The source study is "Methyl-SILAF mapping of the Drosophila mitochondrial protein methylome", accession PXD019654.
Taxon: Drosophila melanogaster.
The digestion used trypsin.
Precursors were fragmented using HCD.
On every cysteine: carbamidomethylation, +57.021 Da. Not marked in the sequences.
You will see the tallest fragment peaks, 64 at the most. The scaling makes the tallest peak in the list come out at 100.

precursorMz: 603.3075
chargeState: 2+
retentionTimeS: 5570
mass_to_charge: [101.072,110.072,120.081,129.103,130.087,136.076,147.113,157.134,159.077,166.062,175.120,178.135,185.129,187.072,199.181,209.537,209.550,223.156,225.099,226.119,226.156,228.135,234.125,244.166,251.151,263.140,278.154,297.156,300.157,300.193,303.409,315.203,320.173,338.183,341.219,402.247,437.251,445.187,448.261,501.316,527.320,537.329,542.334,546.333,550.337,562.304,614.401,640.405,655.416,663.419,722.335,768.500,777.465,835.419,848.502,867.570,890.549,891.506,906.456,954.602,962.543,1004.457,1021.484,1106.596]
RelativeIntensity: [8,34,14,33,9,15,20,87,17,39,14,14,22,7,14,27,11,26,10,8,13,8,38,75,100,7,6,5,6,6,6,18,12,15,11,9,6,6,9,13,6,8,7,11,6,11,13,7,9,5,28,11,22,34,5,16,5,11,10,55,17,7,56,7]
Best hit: ALN(+0.98)ALCNGLMK (secure)
Formula: C50H88N14O16S2
Monoisotopic mass: 1204.5944 Da
Intensity explained: 30%
From protein: Probable enoyl-CoA hydratase, mitochondrial (Echs1, Q7JR58)
Position in protein: 62-72
Interpreted peaks: 147.11 is y1 | 278.15 is y2 | 448.26 is y4 | 562.30 is y5 | 722.34 is y6 | 835.42 is y7 | 906.46 is y8 | 1021.48 is y9 | 185.13 is b2 | 300.16 is b3 | 129.10 is y1-H2O | 130.09 is y1-NH3 | 1004.46 is y9-NH3 | 157.13 is a2 | 445.19 is int(LCNG)